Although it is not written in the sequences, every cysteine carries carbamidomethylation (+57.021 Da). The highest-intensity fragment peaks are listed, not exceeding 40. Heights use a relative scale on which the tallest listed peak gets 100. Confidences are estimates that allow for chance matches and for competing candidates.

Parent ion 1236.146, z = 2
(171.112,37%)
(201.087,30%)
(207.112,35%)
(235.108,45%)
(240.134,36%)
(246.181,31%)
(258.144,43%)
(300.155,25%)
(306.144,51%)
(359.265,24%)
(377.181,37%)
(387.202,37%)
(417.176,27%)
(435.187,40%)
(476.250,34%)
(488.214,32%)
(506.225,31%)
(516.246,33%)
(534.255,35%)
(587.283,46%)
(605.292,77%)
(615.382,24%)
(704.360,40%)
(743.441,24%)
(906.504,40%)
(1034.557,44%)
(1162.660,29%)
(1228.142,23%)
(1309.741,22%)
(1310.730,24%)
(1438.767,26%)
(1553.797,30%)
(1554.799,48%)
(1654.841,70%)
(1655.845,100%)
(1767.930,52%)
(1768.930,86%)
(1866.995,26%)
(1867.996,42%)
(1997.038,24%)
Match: AVSFAEVLTDEFKQYQQQIVK
Estimated probability: 0.99
Modified residues: none | Theoretical neutral mass: 2470.2744 Da | Matched intensity: 82% | Cleavages seen: 15 of 20 | Protein's organism: Acetivibrio thermocellus | Observed mass: 2470.277 Da | Residues the ladder does not order: A1-V2, F4-A5, E11-F12, V20-K21
What each peak is: 246.181: y2 | 359.265: y3 | 615.382: y5 | 743.441: y6 | 906.504: y7 | 1034.557: y8 | 1162.660: y9 | 1438.767: y11 | 1553.797: y12 | 1654.841: y13 | 1767.930: y14 | 1866.995: y15 | 171.112: b2 | 258.144: b3 | 476.250: b5 | 605.292: b6 | 704.360: b7 | 240.134: b3-H2O | 387.202: b4-H2O | 587.283: b6-H2O | 201.087: int(AE) | 207.112: int(SF-CO) | 235.108: int(SF) | 300.155: int(AEV) | 306.144: int(SFA) | 435.187: int(SFAE) | 1554.799: y12 13C | 1655.845: y13 13C | 1768.930: y14 13C | 1867.996: y15 13C

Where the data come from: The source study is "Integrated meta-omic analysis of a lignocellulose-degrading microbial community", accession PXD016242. Sample conditions: organism: SEM1b microbial consortium (Ruminiclostridium thermocellum, Coprothermobacter proteolyticus, Methanothermobacter thermautotrophicus and others); material: cells from culture; medium: spruce cellulose medium; time: 13 h. Protease: trypsin. Measured on Q Exactive (HCD).